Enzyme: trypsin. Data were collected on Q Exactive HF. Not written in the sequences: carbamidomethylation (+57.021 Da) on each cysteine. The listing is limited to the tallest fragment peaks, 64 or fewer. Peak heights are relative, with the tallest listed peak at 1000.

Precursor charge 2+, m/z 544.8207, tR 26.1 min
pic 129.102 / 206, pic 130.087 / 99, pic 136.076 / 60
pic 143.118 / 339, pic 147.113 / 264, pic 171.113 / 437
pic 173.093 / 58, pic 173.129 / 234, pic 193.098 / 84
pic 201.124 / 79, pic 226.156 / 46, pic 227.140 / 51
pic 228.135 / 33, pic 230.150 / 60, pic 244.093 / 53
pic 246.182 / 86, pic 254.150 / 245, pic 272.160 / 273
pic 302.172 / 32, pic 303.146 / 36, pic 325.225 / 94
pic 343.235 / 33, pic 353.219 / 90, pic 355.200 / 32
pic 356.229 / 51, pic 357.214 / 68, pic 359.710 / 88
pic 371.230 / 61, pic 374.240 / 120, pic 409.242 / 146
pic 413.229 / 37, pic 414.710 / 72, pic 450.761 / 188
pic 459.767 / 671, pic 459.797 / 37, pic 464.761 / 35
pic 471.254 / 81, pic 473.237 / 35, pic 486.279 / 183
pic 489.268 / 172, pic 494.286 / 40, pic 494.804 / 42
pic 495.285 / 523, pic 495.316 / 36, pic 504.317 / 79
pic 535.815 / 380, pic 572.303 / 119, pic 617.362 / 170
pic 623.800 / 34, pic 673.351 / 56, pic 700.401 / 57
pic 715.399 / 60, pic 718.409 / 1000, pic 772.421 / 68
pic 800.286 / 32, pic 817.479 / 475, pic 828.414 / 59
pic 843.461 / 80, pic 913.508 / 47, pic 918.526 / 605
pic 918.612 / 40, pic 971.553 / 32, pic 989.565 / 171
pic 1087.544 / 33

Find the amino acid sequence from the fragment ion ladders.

Taking the precursor at m/z 544.8207 with its charge of 2+, we get a neutral mass of 1087.627 Da.

y fragments, read from the C-terminus, starting with one water and one proton (19.018):
y1 147.113: +128.095 = K
y2 246.182: +99.069 = V
y3 374.240: +128.058 = Q
y4 489.268: +115.028 = D
y5 617.362: +128.094 = K
y6 718.409: +101.047 = T
y7 817.479: +99.070 = V
y8 918.526: +101.047 = T
y9 989.565: +71.039 = A
Subtract the last y ion from the whole peptide (MH+): 99.07 = V

b ladder as read from the N-terminus, with a proton (1.007) as the base:
b2 171.113: +170.106 = tentatively A + V, or G + L/I, order unknown
b3 272.160: +101.047 = T
b4 371.230: +99.070 = V
b? 715.399: +344.169 = an open gap
b? 843.461: +128.062 = Q
What is left from the last b ion to MH+ less water: 227.16 = tentatively K + V, order unknown

Spectrum assigned to VATVTKDQVK (calc. 1087.624 Da).

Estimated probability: 99%
Labelled peaks: 147.113 = y1 +K; 246.182 = y2 +V; 374.240 = y3 +Q; 489.268 = y4 +D; 617.362 = y5 +K; 718.409 = y6 +T; 359.710 = y6++; 817.479 = y7 +V; 409.242 = y7++; 918.526 = y8 +T; 459.767 = y8++; 989.565 = y9 +A; 495.285 = y9++; 171.113 = b2 +VA; 272.160 = b3 +T; 371.230 = b4 +V; 715.399 = b7 +TKD; 843.461 = b8 +Q; 129.102 = y1-H2O; 130.087 = y1-NH3; 356.229 = y3-H2O; 357.214 = y3-NH3; 471.254 = y4-H2O; 700.401 = y6-H2O; 450.761 = y8-H2O++; 971.553 = y9-H2O; 486.279 = y9-H2O++; 254.150 = b3-H2O; 353.219 = b4-H2O; 413.229 = b8-H2O++; 143.118 = a2; 343.235 = a4; 535.815 = precursor-H2O++; 173.093 = internal AT; 173.129 = internal TV-CO; 201.124 = internal TV; 228.135 = internal QV; 230.150 = internal TK; 244.093 = internal DQ; 302.172 = internal TVT; 473.237 = internal TKDQ